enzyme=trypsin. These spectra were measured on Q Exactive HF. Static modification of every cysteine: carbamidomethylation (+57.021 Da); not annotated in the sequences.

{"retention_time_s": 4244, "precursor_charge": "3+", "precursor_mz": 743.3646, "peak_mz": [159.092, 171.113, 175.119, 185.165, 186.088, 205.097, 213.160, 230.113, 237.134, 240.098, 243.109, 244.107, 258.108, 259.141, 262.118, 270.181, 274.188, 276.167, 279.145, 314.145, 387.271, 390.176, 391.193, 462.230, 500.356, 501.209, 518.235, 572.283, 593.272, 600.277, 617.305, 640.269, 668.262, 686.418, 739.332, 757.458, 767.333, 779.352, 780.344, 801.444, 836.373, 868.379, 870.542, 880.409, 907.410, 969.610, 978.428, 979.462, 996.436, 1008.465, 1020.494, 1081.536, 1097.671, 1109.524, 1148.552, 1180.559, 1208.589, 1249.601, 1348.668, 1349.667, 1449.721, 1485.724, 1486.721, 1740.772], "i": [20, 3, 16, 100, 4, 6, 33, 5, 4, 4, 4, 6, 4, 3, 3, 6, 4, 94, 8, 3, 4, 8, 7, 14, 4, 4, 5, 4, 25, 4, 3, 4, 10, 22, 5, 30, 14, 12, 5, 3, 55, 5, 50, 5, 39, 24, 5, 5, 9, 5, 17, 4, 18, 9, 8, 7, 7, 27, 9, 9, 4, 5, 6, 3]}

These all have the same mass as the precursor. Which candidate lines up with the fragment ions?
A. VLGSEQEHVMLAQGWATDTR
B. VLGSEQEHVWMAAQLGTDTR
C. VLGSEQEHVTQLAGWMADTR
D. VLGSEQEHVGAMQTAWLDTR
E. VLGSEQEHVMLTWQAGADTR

Answer: C (VLGSEQEHVTQLAGWMADTR).

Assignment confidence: very high
Labelled peaks: 159.092 immonium W, 171.113 internal-LG, 175.119 y1, 185.165 a2, 213.160 b2, 230.113 internal-TQ, 237.134 internal-HV, 240.098 internal-EQ-H2O, 244.107 internal-GW, 258.108 internal-EQ, 259.141 y2-NH3, 270.181 b3, 276.167 y2, 390.176 y6(2+), 391.193 y3, 462.230 y4, 593.272 y5, 779.352 y6, 836.373 y7, 880.409 b8, 907.410 y8, 1008.465 y18(2+), 1020.494 y9, 1148.552 y10, 1208.589 b11, 1249.601 y11, 1348.668 y12, 1349.667 y12 iso1, 1449.721 b14, 1485.724 y13, 1486.721 y13 iso1
Further peaks fit a co-eluting peptide: FGGQQVLAGEIIVR, 2+, precursor 743.92. Ions: 205.097 b2, 262.118 b3, 274.188 y2, 387.271 y3, 500.356 y4, 518.235 b5, 617.305 b6, 686.418 y6, 757.458 y7, 870.542 y8, 969.610 y9, 1097.671 y10